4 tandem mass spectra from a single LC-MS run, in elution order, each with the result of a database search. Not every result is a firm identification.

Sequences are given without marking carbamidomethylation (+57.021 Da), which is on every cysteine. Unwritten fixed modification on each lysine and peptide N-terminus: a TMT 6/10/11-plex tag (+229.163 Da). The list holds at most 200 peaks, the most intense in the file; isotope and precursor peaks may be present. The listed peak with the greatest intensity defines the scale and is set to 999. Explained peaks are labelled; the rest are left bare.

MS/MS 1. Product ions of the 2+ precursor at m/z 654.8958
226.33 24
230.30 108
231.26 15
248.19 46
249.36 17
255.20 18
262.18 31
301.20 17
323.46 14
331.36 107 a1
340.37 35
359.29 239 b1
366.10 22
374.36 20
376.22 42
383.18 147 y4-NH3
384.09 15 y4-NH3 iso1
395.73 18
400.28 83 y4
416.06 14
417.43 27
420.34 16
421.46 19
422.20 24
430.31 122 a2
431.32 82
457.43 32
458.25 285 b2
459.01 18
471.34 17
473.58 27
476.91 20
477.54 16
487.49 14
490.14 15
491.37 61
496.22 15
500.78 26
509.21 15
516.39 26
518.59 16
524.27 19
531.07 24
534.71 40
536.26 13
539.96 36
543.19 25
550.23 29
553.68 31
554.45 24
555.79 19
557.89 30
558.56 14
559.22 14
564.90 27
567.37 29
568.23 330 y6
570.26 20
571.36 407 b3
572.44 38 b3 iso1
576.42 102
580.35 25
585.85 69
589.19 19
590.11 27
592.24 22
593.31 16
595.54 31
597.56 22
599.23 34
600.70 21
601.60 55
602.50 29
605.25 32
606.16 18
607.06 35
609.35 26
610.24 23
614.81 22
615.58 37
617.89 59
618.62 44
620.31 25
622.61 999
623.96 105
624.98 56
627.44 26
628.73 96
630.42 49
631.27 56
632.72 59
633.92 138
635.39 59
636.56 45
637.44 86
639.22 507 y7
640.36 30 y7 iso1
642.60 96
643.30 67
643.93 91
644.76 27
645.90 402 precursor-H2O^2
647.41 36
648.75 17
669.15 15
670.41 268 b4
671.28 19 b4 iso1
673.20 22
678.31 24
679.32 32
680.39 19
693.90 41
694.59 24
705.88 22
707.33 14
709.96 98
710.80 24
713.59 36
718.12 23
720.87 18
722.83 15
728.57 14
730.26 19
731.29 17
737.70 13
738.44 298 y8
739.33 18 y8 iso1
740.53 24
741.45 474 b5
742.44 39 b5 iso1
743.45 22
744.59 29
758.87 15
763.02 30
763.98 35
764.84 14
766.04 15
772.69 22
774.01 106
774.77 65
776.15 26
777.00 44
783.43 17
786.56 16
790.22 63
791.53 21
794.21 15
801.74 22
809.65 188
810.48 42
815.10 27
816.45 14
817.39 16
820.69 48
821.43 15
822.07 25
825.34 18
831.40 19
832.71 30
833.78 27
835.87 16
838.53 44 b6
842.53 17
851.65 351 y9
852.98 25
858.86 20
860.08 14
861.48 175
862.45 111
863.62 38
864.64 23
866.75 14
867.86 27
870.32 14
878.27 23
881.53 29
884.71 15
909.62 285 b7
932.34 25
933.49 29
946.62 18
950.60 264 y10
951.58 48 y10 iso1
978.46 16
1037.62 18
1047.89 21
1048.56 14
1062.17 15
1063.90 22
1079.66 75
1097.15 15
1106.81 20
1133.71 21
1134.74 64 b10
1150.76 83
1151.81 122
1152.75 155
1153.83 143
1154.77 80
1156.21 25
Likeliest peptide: Q(deam)VLVAPAPGAR, probability 99%
Monoisotopic mass: 1307.7764 Da
Backbone bonds with an ion: 8 of 10
Order not shown by the fragments: P8-A10

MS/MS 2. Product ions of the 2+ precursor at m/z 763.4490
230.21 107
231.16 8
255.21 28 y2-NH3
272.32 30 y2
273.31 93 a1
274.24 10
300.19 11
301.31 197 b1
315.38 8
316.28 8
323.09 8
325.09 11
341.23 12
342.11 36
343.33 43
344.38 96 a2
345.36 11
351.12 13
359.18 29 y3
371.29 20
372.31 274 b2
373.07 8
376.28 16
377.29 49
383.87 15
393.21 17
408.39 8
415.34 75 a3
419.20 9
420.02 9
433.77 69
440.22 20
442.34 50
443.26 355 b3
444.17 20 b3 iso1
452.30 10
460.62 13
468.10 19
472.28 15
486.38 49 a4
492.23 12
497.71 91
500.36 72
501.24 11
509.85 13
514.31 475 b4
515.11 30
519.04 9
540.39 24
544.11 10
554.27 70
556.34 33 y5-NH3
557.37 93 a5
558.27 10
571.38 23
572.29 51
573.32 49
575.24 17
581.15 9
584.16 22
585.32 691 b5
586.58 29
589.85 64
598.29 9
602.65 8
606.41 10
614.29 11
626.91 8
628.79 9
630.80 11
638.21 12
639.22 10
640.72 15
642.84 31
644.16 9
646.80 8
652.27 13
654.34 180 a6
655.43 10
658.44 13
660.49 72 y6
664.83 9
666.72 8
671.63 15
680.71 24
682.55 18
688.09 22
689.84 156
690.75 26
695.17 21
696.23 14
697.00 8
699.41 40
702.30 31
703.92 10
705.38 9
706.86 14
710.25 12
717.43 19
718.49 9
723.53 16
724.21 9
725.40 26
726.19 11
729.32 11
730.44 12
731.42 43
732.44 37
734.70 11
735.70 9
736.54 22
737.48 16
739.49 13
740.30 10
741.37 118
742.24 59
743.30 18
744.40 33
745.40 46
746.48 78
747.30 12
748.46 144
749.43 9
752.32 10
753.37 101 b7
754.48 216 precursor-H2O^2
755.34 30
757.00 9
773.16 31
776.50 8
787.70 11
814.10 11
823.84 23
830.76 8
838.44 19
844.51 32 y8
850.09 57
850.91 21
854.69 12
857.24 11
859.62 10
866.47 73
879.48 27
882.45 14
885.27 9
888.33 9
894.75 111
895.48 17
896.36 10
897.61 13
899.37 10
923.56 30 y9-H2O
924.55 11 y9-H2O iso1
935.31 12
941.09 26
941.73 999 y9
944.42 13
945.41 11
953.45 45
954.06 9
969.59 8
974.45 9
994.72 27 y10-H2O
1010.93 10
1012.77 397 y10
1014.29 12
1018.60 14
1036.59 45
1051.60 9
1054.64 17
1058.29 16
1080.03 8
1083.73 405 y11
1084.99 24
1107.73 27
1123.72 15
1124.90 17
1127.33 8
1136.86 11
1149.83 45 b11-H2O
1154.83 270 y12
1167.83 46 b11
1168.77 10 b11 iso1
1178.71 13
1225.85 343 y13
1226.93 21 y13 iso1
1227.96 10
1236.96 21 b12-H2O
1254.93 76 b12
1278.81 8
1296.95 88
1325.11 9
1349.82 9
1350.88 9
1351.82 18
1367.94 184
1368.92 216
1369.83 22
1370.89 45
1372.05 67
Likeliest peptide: AAAAAPAISTLSPR, probability 99%
Monoisotopic mass: 1524.8827 Da
Backbone bonds with an ion: 10 of 13
Order not shown by the fragments: S9-L11, P13-R14

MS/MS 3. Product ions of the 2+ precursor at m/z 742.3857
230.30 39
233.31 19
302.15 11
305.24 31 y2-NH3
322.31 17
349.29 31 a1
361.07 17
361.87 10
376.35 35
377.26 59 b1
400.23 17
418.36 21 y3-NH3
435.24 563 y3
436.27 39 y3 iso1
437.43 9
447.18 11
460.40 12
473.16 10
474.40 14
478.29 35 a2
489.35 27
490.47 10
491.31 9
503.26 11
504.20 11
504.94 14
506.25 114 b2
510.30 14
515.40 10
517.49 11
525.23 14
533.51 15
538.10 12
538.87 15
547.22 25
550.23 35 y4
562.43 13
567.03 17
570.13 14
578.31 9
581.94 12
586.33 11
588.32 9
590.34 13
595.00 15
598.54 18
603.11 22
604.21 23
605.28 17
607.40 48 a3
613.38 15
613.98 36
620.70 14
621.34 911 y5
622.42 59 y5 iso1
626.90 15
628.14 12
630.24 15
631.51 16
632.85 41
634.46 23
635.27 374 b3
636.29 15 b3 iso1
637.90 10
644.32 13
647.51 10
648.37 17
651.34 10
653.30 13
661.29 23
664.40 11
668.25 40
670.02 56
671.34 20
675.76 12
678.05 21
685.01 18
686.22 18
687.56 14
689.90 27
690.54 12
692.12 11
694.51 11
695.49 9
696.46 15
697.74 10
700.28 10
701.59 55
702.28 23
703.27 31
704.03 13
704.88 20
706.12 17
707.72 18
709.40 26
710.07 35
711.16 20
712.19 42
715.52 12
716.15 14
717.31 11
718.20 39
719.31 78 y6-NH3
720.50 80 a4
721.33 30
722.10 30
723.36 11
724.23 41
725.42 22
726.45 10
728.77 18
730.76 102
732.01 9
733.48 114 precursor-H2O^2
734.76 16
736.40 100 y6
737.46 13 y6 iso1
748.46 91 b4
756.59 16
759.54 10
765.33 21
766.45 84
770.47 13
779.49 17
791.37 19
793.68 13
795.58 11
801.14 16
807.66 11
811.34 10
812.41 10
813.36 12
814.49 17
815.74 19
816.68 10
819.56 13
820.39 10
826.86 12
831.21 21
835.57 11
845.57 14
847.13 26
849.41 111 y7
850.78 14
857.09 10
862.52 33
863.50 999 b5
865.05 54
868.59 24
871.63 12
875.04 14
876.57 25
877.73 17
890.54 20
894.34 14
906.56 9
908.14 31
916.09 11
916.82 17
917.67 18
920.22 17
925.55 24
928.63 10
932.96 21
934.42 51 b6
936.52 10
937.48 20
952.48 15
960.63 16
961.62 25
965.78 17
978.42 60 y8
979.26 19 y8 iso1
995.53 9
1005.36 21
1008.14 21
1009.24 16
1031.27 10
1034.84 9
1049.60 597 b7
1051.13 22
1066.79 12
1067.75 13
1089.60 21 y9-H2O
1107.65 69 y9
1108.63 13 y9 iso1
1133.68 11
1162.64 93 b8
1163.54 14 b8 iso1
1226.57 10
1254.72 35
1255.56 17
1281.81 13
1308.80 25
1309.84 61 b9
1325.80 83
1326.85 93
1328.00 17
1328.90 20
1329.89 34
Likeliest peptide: FEEIN(deam)ADLFR, probability 50% or FEELN(deam)ADLFR, probability 50%

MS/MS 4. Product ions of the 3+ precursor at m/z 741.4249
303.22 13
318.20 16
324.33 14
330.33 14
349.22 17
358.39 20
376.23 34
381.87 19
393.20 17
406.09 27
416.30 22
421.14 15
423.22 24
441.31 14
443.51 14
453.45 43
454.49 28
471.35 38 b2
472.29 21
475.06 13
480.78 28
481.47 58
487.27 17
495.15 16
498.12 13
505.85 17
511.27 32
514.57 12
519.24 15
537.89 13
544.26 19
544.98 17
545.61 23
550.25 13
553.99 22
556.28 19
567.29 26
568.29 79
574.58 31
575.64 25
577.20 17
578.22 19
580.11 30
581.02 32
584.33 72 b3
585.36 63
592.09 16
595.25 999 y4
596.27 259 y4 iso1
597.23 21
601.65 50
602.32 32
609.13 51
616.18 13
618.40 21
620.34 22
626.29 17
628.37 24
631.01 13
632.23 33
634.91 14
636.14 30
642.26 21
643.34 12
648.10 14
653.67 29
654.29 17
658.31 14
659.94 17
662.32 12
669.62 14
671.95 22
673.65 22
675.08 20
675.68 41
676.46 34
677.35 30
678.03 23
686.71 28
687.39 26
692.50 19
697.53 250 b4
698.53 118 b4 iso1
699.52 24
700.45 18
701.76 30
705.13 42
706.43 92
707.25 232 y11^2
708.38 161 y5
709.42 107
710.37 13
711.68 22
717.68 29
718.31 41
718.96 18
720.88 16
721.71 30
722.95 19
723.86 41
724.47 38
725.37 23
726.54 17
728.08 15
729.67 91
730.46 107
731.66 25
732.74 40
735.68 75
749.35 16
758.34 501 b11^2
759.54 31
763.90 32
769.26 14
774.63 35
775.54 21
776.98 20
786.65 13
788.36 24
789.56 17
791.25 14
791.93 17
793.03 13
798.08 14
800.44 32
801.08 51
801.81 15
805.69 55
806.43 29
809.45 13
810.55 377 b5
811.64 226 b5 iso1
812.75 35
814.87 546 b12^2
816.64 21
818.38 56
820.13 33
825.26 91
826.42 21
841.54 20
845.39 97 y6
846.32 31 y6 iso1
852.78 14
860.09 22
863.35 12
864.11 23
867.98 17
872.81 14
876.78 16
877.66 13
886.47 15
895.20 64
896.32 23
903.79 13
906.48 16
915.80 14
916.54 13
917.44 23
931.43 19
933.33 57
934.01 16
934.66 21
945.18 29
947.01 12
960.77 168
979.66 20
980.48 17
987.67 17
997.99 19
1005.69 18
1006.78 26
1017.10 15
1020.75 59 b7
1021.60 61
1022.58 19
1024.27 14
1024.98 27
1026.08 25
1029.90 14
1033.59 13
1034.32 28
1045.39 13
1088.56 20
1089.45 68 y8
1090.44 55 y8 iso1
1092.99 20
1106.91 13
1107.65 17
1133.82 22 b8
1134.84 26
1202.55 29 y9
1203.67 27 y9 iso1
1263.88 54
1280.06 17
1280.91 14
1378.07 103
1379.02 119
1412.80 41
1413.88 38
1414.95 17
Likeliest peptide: QLILLPLLEN(deam)HIPYCR, probability 98%
Monoisotopic mass: 2221.2496 Da
Backbone bonds with an ion: 9 of 15
Order not shown by the fragments: Q1-L2, P6-L7, E9-N10, P13-R16

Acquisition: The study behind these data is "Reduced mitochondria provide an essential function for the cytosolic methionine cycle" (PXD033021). Species: Paratrimastix pyriformis. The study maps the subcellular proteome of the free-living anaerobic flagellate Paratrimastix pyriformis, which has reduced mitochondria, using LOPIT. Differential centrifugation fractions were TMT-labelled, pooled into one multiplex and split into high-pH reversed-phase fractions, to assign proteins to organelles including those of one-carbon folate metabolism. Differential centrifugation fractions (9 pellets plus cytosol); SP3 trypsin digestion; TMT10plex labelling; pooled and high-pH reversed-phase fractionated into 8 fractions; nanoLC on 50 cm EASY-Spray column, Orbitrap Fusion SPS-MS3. Conditions of this sample: material: cells; tmt channels: differential centrifugation subcellular fractions (LOPIT). The digestion used trypsin. Fragmentation: CID; instrument: Orbitrap Fusion. The fragment scans are low resolution (about ±0.5 m/z).